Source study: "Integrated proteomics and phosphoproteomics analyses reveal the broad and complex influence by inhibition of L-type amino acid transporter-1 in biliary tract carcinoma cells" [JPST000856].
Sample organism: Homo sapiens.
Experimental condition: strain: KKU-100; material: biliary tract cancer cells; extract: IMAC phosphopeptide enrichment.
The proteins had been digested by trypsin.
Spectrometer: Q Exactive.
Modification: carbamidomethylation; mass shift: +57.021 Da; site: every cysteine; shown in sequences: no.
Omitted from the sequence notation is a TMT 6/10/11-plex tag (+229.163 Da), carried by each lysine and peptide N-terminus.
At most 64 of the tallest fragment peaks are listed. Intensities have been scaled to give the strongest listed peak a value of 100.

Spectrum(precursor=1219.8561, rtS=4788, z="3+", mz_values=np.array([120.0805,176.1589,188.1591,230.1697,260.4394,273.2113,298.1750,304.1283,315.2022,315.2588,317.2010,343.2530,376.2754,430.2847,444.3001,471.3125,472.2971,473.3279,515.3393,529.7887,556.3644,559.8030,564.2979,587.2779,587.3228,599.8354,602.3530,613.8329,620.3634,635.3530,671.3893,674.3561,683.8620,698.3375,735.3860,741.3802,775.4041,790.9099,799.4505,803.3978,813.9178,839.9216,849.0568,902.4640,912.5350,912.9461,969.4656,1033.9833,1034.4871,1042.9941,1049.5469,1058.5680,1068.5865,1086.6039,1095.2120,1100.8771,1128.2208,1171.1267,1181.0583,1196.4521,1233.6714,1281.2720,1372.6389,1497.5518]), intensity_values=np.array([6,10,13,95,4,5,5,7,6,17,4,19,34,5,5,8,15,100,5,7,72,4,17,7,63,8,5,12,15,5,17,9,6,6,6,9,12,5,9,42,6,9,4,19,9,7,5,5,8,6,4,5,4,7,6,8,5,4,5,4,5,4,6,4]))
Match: LEDSEVRS(+79.97)VASNQSEMEFS(+79.97)S(+79.97)LQDM(+15.99)PK - possible; else LEDSEVRS(+79.97)VASNQS(+79.97)EMEFS(+79.97)SLQDM(+15.99)PK - unlikely; else LEDSEVRS(+79.97)VASNQS(+79.97)EMEFSS(+79.97)LQDM(+15.99)PK - unlikely
The peaks do not settle the modification site.
Protein match: Cell cycle and apoptosis regulator protein 2 (CCAR2, Q8N163)
Protein positions: 668-693
Protein's organism: Homo sapiens
Fragment matches (best match):
- 473.3279: y2
- 230.1697: cleaved tag
- 556.3644: y3-CH4SO
- 587.3228: b3
- 803.3978: b5
- 376.2754: y1
- 902.4640: b6
- 343.2530: b1
- 671.3893: y4-CH4SO
- 564.2979: b8-H3PO4^2+
- 315.2588: a1
- 620.3634: y3
- 472.2971: b2
- 613.8329: b9-H3PO4^2+
- 775.4041: a5
- 799.4505: y5-CH4SO
- 912.5350: y6-CH4SO
- 674.3561: b4
- 529.7887: b7^2+
- 813.9178: b13-H3PO4^2+
- 120.0805: F immonium
- 735.3860: y4
- 698.3375: b10^2+
- 1058.5680: b7
- 602.3530: y3-H2O
- 444.3001: a2